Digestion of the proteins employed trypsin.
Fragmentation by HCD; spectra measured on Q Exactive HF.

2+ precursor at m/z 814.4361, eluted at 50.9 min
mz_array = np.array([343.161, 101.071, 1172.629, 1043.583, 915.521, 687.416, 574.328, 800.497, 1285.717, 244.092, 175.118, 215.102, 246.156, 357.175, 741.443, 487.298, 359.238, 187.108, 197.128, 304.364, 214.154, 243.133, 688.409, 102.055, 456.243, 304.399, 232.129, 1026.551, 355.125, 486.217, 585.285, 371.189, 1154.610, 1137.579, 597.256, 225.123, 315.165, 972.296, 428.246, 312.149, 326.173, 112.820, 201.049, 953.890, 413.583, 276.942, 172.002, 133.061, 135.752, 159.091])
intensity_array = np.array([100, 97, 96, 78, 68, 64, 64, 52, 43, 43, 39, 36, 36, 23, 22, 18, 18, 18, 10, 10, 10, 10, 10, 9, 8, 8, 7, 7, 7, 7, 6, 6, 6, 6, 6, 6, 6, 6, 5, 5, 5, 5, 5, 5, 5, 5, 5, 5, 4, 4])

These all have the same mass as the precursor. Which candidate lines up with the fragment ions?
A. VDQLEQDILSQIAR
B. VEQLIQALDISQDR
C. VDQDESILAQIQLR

A = VDQLEQDILSQIAR. Number of matched b and y ions: 15 for A, 2 for B and 4 for C.

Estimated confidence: firm, 99%
Fragment matches: 101.07 (imm. Q), 102.06 (imm. E), 175.12 (y1), 187.11 (a2), 215.10 (b2), 225.12 (LE-18 internal), 243.13 (LE internal), 244.09 (DQ internal), 246.16 (y2), 315.17 (a3), 343.16 (b3), 357.18 (DQL internal), 359.24 (y3), 371.19 (QLE internal), 428.25 (a4), 456.24 (b4), 486.22 (DQLE internal), 487.30 (y4), 574.33 (y5), 585.29 (b5), 687.42 (y6), 800.50 (y7), 915.52 (y8), 1026.55 (y9-17), 1043.58 (y9), 1154.61 (y10-18), 1172.63 (y10), 1285.72 (y11)